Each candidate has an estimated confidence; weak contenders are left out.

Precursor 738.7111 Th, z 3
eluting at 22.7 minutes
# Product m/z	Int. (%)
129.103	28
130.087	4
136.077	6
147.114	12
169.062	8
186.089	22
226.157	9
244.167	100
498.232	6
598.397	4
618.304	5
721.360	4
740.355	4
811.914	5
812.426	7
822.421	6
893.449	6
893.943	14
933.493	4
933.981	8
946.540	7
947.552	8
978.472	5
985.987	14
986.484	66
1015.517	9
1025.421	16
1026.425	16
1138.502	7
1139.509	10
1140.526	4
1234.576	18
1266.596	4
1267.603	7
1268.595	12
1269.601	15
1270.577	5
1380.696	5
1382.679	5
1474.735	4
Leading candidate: GQYGSVLKLPADEDERPDPK
Chance of being right: 90%
Theoretical neutral mass: 2213.0964 Da | Bonds covered: 6 of 19 | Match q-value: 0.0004 | Protein match: NAD-dependent dehydratase (C3Y92_20260, A0A4P6HVQ3) | Measured neutral mass: 2213.111 Da | Order taken from the database: G1-Q2, G4-V6, L7-L9, P10-D18
Fragment matches:
- 244.167: y2
- 129.103: y1-H2O
- 186.089: b2
- 1269.601: y11 isotope
- 985.987: b18 2+
- 147.114: y1
- 1268.595: y11
- 226.157: y2-H2O
- 169.062: b2-NH3
- 946.540: b9
- 136.077: immonium Y
- 498.232: int. DERP
- 811.914: y14 2+
- 933.493: y17 2+
- 130.087: y1-NH3

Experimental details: Experimental condition: material: cells; genotype: wild type; treatment: electron donor: methanol; dose: 20 mM; medium: sulfate basal medium with cobalt and vitamin B12; time: mid-exponential phase. Protease: trypsin. Mass spectrometer: Orbitrap Exploris 480. Fragmentation method: HCD.